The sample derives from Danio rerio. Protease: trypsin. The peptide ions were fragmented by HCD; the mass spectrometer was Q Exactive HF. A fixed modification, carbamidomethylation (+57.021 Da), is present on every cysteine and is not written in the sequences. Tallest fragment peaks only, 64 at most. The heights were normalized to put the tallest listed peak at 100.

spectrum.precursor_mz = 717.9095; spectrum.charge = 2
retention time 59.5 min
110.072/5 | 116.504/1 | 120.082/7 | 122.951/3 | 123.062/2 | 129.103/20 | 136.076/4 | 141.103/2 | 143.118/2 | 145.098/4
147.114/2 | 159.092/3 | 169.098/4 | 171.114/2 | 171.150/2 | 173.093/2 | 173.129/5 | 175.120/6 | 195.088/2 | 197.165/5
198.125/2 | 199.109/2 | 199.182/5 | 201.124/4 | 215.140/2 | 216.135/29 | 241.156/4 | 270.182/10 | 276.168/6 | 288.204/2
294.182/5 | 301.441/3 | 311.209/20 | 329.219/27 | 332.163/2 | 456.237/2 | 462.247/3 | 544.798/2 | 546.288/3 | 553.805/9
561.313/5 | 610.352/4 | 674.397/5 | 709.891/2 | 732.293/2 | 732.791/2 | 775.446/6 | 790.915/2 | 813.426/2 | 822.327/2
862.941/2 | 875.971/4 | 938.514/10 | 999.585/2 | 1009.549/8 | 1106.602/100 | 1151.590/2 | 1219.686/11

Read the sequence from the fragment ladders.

The 2+ precursor ion, m/z 717.9095, has neutral mass 1433.804 Da.

Reading from the C-terminal end, the y series starts at water plus a proton (19.018):
y1 175.120: +156.102 = R
y2 276.168: +101.048 = T
y3 462.247: +186.079 = W
y4 561.313: +99.066 = V
y5 674.397: +113.084 = L/I
y6 775.446: +101.049 = T
y7 938.514: +163.068 = Y
y8 1009.549: +71.035 = A
y9 1106.602: +97.053 = P
y10 1219.686: +113.084 = L/I
From the last y ion up to MH+: 215.13 = a gap that could be K + S

Take a proton (1.007) as the start and read the b series from the N-terminus:
b2 216.135: +215.128 = a gap that could be K + S
b3 329.219: +113.084 = L/I

What the steps support is [gap 215.128]LPAYTLVWTR; they leave the rest open. L is written for L/I.

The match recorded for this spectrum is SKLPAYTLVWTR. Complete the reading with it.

- SK: calculated 215.127, observed 215.128
The peptide's calculated mass is 1433.803 Da.

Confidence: 99%
Ions assigned: {"136.076": "Y immonium", "141.103": "int. PA-CO", "159.092": "W immonium", "169.098": "int. PA", "175.120": "y1", "198.125": "b2-H2O", "199.109": "b2-NH3", "215.140": "int. TL", "216.135": "b2", "276.168": "y2", "311.209": "b3-H2O", "329.219": "b3", "332.163": "int. PAY", "462.247": "y3", "544.798": "y9-H2O++", "553.805": "y9++", "561.313": "y4", "610.352": "y10++", "674.397": "y5", "775.446": "y6", "938.514": "y7", "1009.549": "y8", "1106.602": "y9", "1219.686": "y10"}